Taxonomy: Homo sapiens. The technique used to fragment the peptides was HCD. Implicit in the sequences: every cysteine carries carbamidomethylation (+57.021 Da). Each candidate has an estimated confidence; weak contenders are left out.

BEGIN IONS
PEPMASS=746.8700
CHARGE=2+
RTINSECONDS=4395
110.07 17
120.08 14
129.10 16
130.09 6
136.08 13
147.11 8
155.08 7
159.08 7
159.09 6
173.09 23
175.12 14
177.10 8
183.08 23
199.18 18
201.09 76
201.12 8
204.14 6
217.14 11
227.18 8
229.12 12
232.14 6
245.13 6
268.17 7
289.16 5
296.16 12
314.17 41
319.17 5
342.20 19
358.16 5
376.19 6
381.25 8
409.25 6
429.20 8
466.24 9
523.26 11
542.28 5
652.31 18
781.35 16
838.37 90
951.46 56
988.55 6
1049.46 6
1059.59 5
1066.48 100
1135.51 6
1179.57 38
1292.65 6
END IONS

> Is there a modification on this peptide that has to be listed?
Modifications to report: none.

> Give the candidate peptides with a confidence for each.
EALIDLGEEFSGRG
Estimated confidence: 99%

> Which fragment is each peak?
120.08 imm(F) | 173.09 a2 | 183.08 b2-18 | 199.18 internal LI-28 | 201.09 b2 | 201.12 internal ID-28 | 227.18 internal LI | 229.12 internal ID | 232.14 y2 | 289.16 y3 | 296.16 b3-18 | 314.17 b3 | 342.20 internal LID | 376.19 y4 | 409.25 b4-18 | 429.20 internal LGEE | 523.26 y5 | 542.28 b5 | 652.31 y6 | 781.35 y7 | 838.37 y8 | 951.46 y9 | 1049.46 y10-17 | 1066.48 y10 | 1179.57 y11 | 1292.65 y12